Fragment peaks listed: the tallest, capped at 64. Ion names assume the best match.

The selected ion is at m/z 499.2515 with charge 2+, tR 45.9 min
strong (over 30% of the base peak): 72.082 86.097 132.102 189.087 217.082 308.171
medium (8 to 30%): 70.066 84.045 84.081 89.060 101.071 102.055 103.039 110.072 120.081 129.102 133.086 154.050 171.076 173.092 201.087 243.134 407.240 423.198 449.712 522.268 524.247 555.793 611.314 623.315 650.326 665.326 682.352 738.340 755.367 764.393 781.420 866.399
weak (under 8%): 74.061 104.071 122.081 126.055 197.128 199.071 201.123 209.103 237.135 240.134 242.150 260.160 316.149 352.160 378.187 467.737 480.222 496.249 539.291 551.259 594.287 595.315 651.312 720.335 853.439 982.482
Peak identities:
m/z 86.097: imm(L/I)
m/z 189.087: a2
m/z 217.082: b2
m/z 132.102: y1
m/z 308.171: int. VAH
m/z 72.082: imm(V)
m/z 781.420: y7
m/z 738.340: b7
m/z 764.393: y7-17
m/z 84.045: imm(E-18)
m/z 866.399: b8
m/z 407.240: int. VAHV
m/z 101.071: imm(Q)
m/z 243.134: y2-17
m/z 110.072: imm(H)
m/z 102.055: imm(E)
m/z 524.247: b5
m/z 623.315: b6
m/z 682.352: y6
m/z 423.198: int. AHVD
m/z 665.326: y6-17
m/z 611.314: y5
m/z 209.103: int. AH
m/z 316.149: b3
m/z 242.150: y2-18
m/z 352.160: int. HVD
m/z 237.135: int. HV
m/z 720.335: b7-18
m/z 199.071: b2-18
m/z 594.287: y5-17
m/z 496.249: a5
m/z 480.222: int. HVDQ
m/z 260.160: y2
Suggested sequence: SEVAHVDQL [99%]
Formula: C42H68N12O16; Calculated monoisotopic mass: 996.4876 Da; Protein's organism: Homo sapiens

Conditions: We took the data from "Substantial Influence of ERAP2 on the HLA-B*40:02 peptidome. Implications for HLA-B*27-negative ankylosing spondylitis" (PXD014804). The sample was prepared from Homo sapiens. Recorded for this sample: strain: HMy2.C1R transfected with HLA-B*40:02; material: B lymphoblastoid cells; extract: HLA class I-bound peptides (W6/32 immunoaffinity, acid elution). The peptides were analyzed without enzymatic digestion. Acquisition details: instrument Q Exactive, fragmentation HCD.